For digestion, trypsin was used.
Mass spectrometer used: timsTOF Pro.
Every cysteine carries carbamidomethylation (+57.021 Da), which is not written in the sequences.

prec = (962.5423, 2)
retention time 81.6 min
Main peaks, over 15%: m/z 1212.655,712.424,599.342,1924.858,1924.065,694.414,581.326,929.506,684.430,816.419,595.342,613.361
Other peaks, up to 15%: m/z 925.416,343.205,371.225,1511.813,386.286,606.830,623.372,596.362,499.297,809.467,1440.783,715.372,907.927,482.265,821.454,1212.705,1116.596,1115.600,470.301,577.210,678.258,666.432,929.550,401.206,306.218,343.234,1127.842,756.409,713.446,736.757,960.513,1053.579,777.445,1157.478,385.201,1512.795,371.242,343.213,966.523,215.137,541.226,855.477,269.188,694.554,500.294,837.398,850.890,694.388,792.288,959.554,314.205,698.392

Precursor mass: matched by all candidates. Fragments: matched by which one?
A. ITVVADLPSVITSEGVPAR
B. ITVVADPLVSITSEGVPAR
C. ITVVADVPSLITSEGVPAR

The answer is A. The number of matched b and y ions is 17 for A, 14 for B and 12 for C.

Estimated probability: 99%
Fragment annotation: y12 at 1212.655 | b7 at 712.424 | b6 at 599.342 | precursor at 1924.065 | b7-H2O at 694.414 | b6-H2O at 581.326 | y9 at 929.506 | a7 at 684.430 | y8 at 816.419 | y3 at 343.205 | y15 at 1511.813 | y12++ at 606.830 | y5 at 499.297 | b8 at 809.467 | y14 at 1440.783 | y7 at 715.372 | y5-NH3 at 482.265 | y11 M+1 at 1116.596 | y11 at 1115.600 | y15++ at 756.409 | b2 at 215.137 | y17++ at 855.477 | b3 at 314.205